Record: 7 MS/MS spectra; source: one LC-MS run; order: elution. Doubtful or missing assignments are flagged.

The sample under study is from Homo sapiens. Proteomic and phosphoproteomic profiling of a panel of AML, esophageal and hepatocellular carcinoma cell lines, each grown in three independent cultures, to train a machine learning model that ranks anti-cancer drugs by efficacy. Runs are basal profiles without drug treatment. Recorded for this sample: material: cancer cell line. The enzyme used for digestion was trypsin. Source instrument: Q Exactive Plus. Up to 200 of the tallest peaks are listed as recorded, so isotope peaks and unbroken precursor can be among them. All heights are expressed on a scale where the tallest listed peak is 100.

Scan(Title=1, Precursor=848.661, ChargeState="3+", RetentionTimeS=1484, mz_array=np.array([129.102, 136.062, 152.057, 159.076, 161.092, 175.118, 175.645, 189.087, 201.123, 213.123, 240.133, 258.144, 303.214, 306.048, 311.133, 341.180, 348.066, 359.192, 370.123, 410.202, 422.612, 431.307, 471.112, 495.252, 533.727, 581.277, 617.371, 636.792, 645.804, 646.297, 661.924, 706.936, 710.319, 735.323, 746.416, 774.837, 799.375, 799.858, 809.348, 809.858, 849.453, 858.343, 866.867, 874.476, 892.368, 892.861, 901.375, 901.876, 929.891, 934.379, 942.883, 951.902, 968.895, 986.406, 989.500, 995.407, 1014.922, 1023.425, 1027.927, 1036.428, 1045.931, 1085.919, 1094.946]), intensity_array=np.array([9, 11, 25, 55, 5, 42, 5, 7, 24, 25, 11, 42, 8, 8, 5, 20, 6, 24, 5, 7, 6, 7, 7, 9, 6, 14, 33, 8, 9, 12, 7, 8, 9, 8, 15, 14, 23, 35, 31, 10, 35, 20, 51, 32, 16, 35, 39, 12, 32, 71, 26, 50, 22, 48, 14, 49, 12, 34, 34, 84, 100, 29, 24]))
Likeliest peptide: TGVTSTS[+79.9663]DS[+79.9663]EEEGDDQEGEKKR
Confidence: low, 50%
Lower-ranked matches: TGVTS[+79.9663]TSDS[+79.9663]EEEGDDQEGEKKR (very low, 25%); TGVTST[+79.9663]SDS[+79.9663]EEEGDDQEGEKKR (very low, 20%)
Localization is not certain.
Measured neutral mass: 2542.961 Da
Annotated peaks (best match):
- 175.118: y1
- 303.214: y2
- 431.307: y3
- 617.371: y5
- 746.416: y6
- 874.476: y7
- 989.500: y8
- 495.252: y8(2+)
- 581.277: y10(2+)
- 645.804: y11(2+)
- 710.319: y12(2+)
- 774.837: y13(2+)
- 858.343: y14(2+)
- 159.076: b2
- 258.144: b3
- 359.192: b4
- 636.792: y11-H2O(2+)
- 809.348: y14-H3PO4(2+)
- 866.867: y15-H3PO4(2+)
- 240.133: b3-H2O
- 341.180: b4-H2O
- 471.112: int STS[+79.9663]D

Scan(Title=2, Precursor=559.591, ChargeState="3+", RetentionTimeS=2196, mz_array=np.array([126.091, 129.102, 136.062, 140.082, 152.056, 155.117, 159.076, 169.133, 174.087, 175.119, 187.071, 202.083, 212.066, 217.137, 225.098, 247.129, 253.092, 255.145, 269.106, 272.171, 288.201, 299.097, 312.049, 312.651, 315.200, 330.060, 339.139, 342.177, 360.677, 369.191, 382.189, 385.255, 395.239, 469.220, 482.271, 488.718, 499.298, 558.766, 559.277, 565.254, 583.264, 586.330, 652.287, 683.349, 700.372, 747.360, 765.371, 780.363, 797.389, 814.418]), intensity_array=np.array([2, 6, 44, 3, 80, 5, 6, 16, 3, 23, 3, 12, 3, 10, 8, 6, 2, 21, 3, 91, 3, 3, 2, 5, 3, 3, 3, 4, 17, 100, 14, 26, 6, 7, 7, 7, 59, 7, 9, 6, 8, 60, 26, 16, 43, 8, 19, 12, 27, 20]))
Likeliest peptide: LMHSNS[+79.9663]LNNSNIPR
Confidence: very high, 98%
Lower-ranked matches: none found
Molecular formula: C65H110N23O25PS
Share of listed intensity explained: 59%
Bond coverage: 10 of 13
Measured neutral mass: 1675.751 Da
Annotated peaks:
- 175.119: y1
- 272.171: y2
- 385.255: y3
- 499.298: y4
- 586.330: y5
- 700.372: y6
- 814.418: y7
- 382.189: b3
- 469.220: b4
- 583.264: b5
- 255.145: y2-NH3
- 482.271: y4-NH3
- 683.349: y6-NH3
- 342.177: y6-NH3(2+)
- 797.389: y7-NH3
- 565.254: b5-H2O
- 652.287: b6-H3PO4
- 765.371: b7-H3PO4
- 217.137: a2
- 174.087: int SN-CO
- 202.083: int SN
- 225.098: int HS
- 269.106: int MH
- 339.139: int HSN

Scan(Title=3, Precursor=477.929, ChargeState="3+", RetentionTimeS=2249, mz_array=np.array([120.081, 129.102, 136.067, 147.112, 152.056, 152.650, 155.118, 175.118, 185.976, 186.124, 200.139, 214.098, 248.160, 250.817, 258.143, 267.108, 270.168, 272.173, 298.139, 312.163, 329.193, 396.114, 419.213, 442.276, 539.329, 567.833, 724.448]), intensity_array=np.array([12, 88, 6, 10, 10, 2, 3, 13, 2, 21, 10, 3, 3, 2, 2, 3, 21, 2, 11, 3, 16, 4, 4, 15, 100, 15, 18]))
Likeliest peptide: AKS[+79.9663]DLLGKPLGPR
Confidence: very high, 99%
Lower-ranked matches: none found
Molecular formula: C60H107N18O20P
Share of listed intensity explained: 60%
Bond coverage: 7 of 12
Measured neutral mass: 1430.765 Da
Annotated peaks:
- 175.118: y1
- 272.173: y2
- 329.193: y3
- 442.276: y4
- 539.329: y5
- 270.168: y5(2+)
- 724.448: y7
- 200.139: b2
- 312.163: y3-NH3
- 567.833: y11-H3PO4(2+)
- 186.124: int GK
- 396.114: int S[+79.9663]DL

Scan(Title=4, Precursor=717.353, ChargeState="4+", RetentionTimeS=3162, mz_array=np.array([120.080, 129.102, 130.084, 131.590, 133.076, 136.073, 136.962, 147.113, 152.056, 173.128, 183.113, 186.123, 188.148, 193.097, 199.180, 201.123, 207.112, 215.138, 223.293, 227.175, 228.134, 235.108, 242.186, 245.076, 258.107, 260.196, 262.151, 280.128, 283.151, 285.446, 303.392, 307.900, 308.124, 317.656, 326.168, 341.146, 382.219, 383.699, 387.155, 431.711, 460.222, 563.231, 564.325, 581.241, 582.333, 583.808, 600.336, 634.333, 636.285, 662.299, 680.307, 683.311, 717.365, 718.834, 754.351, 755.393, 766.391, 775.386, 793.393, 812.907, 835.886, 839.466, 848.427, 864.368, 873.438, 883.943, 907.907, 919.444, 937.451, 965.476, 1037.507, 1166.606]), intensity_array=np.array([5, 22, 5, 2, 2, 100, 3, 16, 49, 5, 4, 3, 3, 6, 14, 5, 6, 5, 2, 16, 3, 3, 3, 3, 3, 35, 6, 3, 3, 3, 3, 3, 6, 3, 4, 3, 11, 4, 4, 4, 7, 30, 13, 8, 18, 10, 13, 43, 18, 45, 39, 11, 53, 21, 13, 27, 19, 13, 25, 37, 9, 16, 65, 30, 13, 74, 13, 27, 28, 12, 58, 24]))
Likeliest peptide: RGS[+79.9663]VTVLSGYAADEITHC[+57.0215]IRPQDIK
Confidence: very high, 99%
Lower-ranked matches: none found
Molecular formula: C119H197N36O42PS
Share of listed intensity explained: 69%
Bond coverage: 13 of 24
Measured neutral mass: 2865.383 Da
Annotated peaks:
- 147.113: y1
- 260.196: y2
- 600.336: y5
- 1166.606: y9
- 583.808: y9(2+)
- 634.333: y10(2+)
- 755.393: y12(2+)
- 812.907: y13(2+)
- 848.427: y14(2+)
- 883.943: y15(2+)
- 965.476: y16(2+)
- 1037.507: y18(2+)
- 581.241: b5
- 680.307: b6
- 793.393: b7
- 937.451: b9
- 129.102: y1-H2O
- 130.084: y1-NH3
- 242.186: y2-H2O
- 283.151: b3-H3PO4
- 382.219: b4-H3PO4
- 563.231: b5-H2O
- 582.333: b6-H3PO4
- 662.299: b6-H2O
- 775.386: b7-H2O
- 431.711: b8-H2O(2+)
- 839.466: b9-H3PO4
- 460.222: b9-H2O(2+)
- 173.128: int VT-CO
- 183.113: int VT-H2O
- 201.123: int VT
- 207.112: int YA-CO
- 215.138: int IT
- 235.108: int YA
- 245.076: int DE
- 258.107: int AAD
- 308.124: int SGY
- 341.146: int PQD
- 136.073: immonium Y

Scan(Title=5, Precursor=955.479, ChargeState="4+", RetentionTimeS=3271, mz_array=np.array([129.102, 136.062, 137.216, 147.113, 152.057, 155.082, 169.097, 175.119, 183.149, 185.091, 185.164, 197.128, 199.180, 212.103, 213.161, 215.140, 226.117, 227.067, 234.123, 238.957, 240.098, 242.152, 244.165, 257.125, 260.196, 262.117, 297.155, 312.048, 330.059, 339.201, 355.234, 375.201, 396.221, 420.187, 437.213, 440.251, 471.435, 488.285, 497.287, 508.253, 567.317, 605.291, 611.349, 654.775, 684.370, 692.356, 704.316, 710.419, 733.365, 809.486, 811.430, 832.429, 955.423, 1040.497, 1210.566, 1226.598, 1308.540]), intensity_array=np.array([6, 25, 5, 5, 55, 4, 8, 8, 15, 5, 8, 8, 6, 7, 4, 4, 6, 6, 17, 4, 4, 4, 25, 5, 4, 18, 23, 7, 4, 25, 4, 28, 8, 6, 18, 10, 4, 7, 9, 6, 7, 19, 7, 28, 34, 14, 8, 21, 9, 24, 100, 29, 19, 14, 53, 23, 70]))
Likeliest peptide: LIQQQVVTTASAPLQTPGAPNPAQVPASSDS[+79.9663]PSQQPK
Confidence: low, 55%
Lower-ranked matches: LIQQQVVTTASAPLQTPGAPNPAQVPASS[+79.9663]DSPSQQPK (very low, 20%); LIQQQVVTTASAPLQTPGAPNPAQVPAS[+79.9663]SDSPSQQPK (very low, 15%)
Localization is not certain.
Measured neutral mass: 3817.887 Da
Annotated peaks (best match):
- 147.113: y1
- 244.165: y2
- 684.370: y6
- 1308.540: y12
- 654.775: y12(2+)
- 704.316: y13(2+)
- 355.234: b3
- 611.349: b5
- 710.419: b6
- 809.486: b7
- 129.102: y1-H2O
- 1210.566: y12-H3PO4
- 199.180: a2
- 226.117: int PGA
- 297.155: int PAQ
- 339.201: int PLQ
- 396.221: int PAQV
- 437.213: int PGAPN
- 440.251: int PLQT
- 508.253: int PNPAQ

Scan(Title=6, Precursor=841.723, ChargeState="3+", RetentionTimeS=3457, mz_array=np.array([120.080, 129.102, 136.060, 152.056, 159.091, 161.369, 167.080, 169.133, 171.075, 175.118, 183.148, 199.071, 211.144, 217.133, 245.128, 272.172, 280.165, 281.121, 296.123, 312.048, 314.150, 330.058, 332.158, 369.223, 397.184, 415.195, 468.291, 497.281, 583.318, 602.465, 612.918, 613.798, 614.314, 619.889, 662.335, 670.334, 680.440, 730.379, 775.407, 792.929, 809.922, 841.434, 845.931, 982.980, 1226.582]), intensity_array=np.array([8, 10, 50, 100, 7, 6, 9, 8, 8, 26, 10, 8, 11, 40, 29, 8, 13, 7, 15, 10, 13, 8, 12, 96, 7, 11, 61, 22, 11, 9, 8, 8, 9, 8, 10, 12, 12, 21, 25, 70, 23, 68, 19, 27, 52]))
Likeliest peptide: ESPFSTSAS[+79.9663]PLLSGSQHFDVPPR
Confidence: high, 95%
Lower-ranked matches: none found
Molecular formula: C108H164N29O39P
Share of listed intensity explained: 49%
Bond coverage: 9 of 22
Measured neutral mass: 2522.147 Da
Annotated peaks:
- 175.118: y1
- 272.172: y2
- 369.223: y3
- 468.291: y4
- 583.318: y5
- 730.379: y6
- 1226.582: y11
- 613.798: y11(2+)
- 670.334: y12(2+)
- 775.407: y14(2+)
- 809.922: y15-H3PO4(2+)
- 199.071: b2-H2O
- 296.123: b3-H2O
- 183.148: int PL-CO
- 211.144: int PL
- 217.133: int PF-CO
- 245.128: int PF
- 314.150: int SPF-H2O
- 332.158: int SPF
- 120.080: immonium F

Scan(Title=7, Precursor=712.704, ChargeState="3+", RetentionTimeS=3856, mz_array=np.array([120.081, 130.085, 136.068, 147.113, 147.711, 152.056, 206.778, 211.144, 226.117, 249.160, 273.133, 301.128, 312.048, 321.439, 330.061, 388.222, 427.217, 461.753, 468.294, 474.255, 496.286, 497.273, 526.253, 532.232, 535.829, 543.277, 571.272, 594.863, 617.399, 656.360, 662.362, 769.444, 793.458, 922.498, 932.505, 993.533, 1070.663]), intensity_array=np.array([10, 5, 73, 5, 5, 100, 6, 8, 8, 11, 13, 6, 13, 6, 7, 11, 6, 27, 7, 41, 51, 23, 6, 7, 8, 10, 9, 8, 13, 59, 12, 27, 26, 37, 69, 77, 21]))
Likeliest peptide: REPIPSLEAIYLLS[+79.9663]PTEK
Confidence: very high, 99%
Lower-ranked matches: none found
Molecular formula: C94H155N22O32P
Share of listed intensity explained: 60%
Bond coverage: 6 of 17
Measured neutral mass: 2135.090 Da
Annotated peaks:
- 147.113: y1
- 474.255: y4
- 496.286: b4
- 793.458: b7
- 922.498: b8
- 461.753: b8(2+)
- 993.533: b9
- 497.273: b9(2+)
- 130.085: y1-NH3
- 543.277: y5-H3PO4
- 656.360: y6-H3PO4
- 769.444: y7-H3PO4
- 932.505: y8-H3PO4
- 662.362: b6-H2O
- 388.222: b7-H2O(2+)
- 468.294: a4
- 211.144: int PI
- 427.217: int PSLE